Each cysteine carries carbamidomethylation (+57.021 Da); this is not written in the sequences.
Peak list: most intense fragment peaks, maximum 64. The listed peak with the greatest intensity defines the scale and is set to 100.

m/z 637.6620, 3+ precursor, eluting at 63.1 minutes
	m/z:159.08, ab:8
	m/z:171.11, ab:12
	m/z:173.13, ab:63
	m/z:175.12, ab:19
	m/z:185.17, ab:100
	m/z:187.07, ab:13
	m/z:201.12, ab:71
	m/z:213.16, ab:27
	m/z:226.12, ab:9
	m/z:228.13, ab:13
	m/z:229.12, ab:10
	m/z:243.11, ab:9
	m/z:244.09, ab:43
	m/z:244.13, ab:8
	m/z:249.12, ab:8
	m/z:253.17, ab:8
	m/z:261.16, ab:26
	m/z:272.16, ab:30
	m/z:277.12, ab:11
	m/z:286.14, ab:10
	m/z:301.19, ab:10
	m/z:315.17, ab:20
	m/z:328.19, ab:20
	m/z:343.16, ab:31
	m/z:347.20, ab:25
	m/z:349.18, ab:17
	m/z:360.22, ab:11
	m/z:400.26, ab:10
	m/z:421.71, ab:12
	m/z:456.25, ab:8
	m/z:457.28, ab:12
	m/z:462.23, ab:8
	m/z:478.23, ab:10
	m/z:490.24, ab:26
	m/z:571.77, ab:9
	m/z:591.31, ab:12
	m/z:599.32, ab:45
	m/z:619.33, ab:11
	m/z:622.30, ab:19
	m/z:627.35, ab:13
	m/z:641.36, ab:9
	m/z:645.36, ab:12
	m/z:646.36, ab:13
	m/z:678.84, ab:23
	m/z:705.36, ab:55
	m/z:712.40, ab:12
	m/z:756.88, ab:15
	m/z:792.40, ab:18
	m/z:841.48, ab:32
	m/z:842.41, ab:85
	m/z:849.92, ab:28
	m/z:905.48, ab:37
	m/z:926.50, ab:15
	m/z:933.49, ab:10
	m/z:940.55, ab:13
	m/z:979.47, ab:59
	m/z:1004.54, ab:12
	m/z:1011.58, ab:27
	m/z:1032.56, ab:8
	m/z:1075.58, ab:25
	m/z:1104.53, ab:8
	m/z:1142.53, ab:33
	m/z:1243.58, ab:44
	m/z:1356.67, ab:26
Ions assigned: 185.17 a(2) | 842.41 y(7) | 979.47 y(8) | 705.36 y(6) | 1243.58 y(10) | 244.09 internal DAG | 1142.53 y(9) | 343.16 internal VDAG | 849.92 y(15)^2 | 213.16 b(2) | 490.24 y(8)^2 | 1356.67 y(11) | 678.84 y(11)^2 | 328.19 b(3) | 622.30 y(10)^2 | 175.12 y(1) | 792.40 y(14)^2 | 349.18 y(3) | 756.88 y(13)^2 | 187.07 internal DA | 228.13 internal NL | 421.71 y(7)^2 | 591.31 y(5) | 286.14 internal VDA | 478.23 y(4) | 571.77 y(9)^2 | 159.08 internal DA-CO | 456.25 b(5)
Likeliest peptide: LVDAGVLTYHHNLESSR
Posterior probability: 99%
Not ruled out: nothing close
PTMs: none
Theoretical neutral mass: 1909.9646 Da
Error: -0.2 ppm
Explained intensity: 54%
Organism: Fusobacterium nucleatum
Neutral mass: 1909.964 Da
Stretches of unproven order: L1-V2
Another precursor seems to contribute: TVAVSLTM(ox)GPGVK (2+, m/z 638.35): 201.12 b(2) | 272.16 b(3) | 400.26 y(4) | 457.28 y(5) | 905.48 y(9) | 1075.58 y(11)

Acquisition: The sample derives from Fusobacterium nucleatum subsp. nucleatum ATCC 23726. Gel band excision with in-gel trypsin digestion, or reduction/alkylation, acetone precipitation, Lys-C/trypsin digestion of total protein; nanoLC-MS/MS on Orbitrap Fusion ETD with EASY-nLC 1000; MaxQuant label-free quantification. The sample: strain: ATCC 23726; material: cells; genome: NZ_CP028109.1. Peptides were produced with trypsin as the protease. Instrument: Orbitrap Fusion (fragmentation by HCD).